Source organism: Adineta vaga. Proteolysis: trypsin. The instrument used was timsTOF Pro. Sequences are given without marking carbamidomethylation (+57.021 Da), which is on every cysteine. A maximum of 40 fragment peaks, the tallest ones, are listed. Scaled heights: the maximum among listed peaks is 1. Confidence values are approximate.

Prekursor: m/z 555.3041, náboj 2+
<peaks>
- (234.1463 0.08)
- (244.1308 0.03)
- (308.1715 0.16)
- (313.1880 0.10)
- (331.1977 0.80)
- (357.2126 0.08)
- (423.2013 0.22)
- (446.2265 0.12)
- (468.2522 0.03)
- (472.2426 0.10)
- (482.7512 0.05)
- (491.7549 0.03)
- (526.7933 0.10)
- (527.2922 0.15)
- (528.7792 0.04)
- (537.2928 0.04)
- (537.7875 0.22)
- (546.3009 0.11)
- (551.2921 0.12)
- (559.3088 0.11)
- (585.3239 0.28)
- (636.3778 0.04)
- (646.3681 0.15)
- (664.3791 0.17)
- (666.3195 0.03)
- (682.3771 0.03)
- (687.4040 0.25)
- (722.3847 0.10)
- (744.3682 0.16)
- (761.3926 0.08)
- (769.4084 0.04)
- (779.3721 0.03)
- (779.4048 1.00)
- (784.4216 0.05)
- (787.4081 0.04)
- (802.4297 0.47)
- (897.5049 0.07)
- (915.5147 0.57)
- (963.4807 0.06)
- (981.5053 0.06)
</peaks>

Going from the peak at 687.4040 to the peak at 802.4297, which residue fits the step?
The two peaks differ by 115.0257; this matches aspartate (D), residue mass 115.0269.

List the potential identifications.
GHLDKLDPSK (confidence 0.99)

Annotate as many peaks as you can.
{"234.1463": "y_2", "244.1308": "internal-DK", "308.1715": "b_3", "313.1880": "y_3-H2O", "331.1977": "y_3", "357.2126": "internal-LDK", "423.2013": "b_4", "446.2265": "y_4", "472.2426": "internal-DKLD", "526.7933": "y_9(2+)", "546.3009": "prec-H2O(2+)", "551.2921": "b_5", "559.3088": "y_5", "646.3681": "b_6-H2O", "664.3791": "b_6", "687.4040": "y_6", "761.3926": "b_7-H2O", "779.4048": "b_7", "784.4216": "y_7-H2O", "802.4297": "y_7", "897.5049": "y_8-H2O", "915.5147": "y_8", "963.4807": "b_9"}

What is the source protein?
ATP synthase subunit alpha (XAT740_LOCUS598, A0A813PQJ5, Adineta ricciae), residues 501 to 510 (other genes whose proteins hold it: 9).

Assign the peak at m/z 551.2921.
m/z 551.2921 = b_5; the first 5 residues (GHLDK), charge 1+.

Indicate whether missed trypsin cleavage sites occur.
The number of missed sites is 1: after K5.

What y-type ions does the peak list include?
y2, y3, y4, y5, y6, y7, y8 and y9.